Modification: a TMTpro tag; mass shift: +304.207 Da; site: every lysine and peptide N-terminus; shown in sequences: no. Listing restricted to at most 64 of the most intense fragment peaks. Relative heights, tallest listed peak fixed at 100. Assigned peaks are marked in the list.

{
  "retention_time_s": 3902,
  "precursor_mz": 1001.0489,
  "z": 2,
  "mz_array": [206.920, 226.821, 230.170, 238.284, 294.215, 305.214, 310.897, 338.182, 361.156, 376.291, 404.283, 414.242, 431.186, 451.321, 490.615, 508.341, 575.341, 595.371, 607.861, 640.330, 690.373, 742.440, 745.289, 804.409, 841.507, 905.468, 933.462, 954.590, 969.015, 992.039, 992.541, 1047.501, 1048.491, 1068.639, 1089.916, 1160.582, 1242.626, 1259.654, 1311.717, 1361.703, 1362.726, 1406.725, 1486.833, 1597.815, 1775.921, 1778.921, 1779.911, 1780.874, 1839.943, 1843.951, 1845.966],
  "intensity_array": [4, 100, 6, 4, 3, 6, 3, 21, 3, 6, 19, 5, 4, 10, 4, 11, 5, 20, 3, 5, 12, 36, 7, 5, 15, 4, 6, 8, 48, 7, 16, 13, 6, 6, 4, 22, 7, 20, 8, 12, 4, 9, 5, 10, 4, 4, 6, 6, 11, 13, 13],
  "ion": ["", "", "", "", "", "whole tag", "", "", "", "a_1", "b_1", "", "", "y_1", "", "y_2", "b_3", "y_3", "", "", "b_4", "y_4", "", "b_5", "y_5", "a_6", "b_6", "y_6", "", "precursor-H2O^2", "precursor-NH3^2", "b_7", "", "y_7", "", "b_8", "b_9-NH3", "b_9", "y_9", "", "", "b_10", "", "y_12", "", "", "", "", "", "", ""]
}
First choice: VGNDNENLVFSGK
Est. probability: 0.99
Mods: only the fixed ones
Molecular formula: C75[13C]14H143N19[15N]4O28
Monoisotopic mass: 2000.0824 Da
Precursor mass error: +0.4 ppm
Explained intensity: 48%
Bonds covered: 11 of 12
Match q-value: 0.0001
From protein: DUF3108 domain-containing protein (Bd1501, Q6MMX2)
Location: 296-308
Organism: Bdellovibrio bacteriovorus

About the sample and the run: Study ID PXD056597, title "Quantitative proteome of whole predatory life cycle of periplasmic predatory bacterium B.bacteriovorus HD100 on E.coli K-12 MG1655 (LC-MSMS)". Species: Bdellovibrio bacteriovorus HD100. Conditions of this sample: strain: HD100 and K-12 MG1655; material: cell pellet; genotype: wild type; medium: Ca/HEPES buffer. Protease: trypsin. Source instrument: Orbitrap Fusion Lumos.